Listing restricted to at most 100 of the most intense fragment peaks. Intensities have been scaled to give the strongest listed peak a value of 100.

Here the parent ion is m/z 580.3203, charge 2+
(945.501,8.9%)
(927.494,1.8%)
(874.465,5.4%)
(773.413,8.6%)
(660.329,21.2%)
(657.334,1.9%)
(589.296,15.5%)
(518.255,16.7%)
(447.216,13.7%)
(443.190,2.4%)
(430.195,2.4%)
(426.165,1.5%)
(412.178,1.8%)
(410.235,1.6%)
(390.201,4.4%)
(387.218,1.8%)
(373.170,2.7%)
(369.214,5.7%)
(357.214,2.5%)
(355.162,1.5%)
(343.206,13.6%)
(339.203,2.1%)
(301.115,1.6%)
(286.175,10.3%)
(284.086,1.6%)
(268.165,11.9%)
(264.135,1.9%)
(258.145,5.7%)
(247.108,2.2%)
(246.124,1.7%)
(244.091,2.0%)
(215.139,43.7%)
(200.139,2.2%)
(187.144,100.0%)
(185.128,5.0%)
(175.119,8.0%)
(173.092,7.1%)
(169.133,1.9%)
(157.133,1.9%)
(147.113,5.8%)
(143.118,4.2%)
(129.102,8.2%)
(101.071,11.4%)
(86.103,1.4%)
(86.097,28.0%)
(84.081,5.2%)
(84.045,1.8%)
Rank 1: TLATLAAAGNEK
Match confidence: 0.99
Close rivals: n/a
Mods: none; Formula: C49H86N14O18; Theoretical neutral mass: 1158.6245 Da; Explained intensity: 85%; Cleavages seen: 9 of 11; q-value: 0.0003; Order not shown by the fragments: T1-L2, N10-E11
Peak assignments:
  84.05 E-H2O immonium
  84.08 K-NH3 immonium
  86.10 L/I immonium
  129.10 y1-H2O
  147.11 y1
  157.13 internal-LA-CO
  173.09 internal-AT
  185.13 internal-LA
  187.14 a2
  215.14 b2
  244.09 internal-NE
  258.15 y2-H2O
  268.17 b3-H2O
  286.18 b3
  301.12 internal-GNE
  357.21 internal-ATLA
  369.21 b4-H2O
  373.17 y3-NH3
  387.22 b4
  390.20 y3
  430.20 y4-NH3
  447.22 y4
  518.26 y5
  589.30 y6
  660.33 y7
  773.41 y8
  874.47 y9
  927.49 y10-H2O
  945.50 y10

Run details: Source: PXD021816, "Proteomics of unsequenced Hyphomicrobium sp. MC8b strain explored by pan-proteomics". Organism(s): Hyphomicrobium sp. MC8b. Sample conditions: strain: MC8b; material: cells; medium: mineral minimal medium; time: exponential phase; genome: PRJEB40967. Protein digestion was performed with trypsin. Acquisition was done on Q Exactive HF.